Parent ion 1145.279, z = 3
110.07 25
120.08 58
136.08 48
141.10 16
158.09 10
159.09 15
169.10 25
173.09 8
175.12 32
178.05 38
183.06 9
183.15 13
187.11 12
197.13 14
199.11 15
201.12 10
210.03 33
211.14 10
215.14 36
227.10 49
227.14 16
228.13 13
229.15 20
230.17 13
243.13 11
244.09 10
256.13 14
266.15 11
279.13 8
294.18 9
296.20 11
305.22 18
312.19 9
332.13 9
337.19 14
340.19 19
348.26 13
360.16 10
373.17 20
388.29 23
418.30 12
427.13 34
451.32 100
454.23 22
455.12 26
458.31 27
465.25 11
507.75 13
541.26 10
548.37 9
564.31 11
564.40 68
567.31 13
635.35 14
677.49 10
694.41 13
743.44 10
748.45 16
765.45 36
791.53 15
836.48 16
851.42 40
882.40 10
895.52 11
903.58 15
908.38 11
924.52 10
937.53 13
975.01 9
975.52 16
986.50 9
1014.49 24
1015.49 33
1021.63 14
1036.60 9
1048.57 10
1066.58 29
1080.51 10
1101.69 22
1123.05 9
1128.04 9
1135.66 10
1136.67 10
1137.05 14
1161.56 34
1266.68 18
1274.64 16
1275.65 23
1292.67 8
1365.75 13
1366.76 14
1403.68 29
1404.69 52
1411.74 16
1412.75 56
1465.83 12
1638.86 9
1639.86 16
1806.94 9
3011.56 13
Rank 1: [TMTpro]-C[Carbamidomethyl]VASEYFLEPEINLVTENTENILK[TMTpro] 0.99
Modifications: a TMTpro tag on the N-terminus, carbamidomethylation on C1 and a TMTpro tag on K24
Elemental formula: C141[13C]14H247N31[15N]4O49S
Bonds covered: 15 of 23
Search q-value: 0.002
From protein: Voltage-dependent calcium channel gamma-7 subunit (Cacng7, P62956)
Location: 72-95
Residues whose order the peaks leave open: S4-E5, P10-V15, T16-E17, T19-E20
Fragment ions: 120.08 = F immonium | 136.08 = Y immonium | 305.22 = tag ion | 340.19 = LEP internal | 451.32 = y1 | 454.23 = PEIN internal | 465.25 = b1 | 564.31 = b2 | 564.40 = y2 | 567.31 = PEINL internal | 635.35 = b3 | 677.49 = y3 | 791.53 = y4 | 851.42 = b5 | 986.50 = a6 | 1014.49 = b6 | 1021.63 = y6 | 1135.66 = y7 | 1136.67 = y7 isotope | 1161.56 = b7 | 1274.64 = b8 | 1275.65 = b8 isotope | 1365.75 = y9 | 1366.76 = y9 isotope | 1403.68 = b9

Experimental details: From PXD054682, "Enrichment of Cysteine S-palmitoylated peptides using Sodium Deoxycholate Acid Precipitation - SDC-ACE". The study covers Acyrthosiphon pisum and Mus musculus. Digestion enzyme: trypsin. Precursors were fragmented using HCD.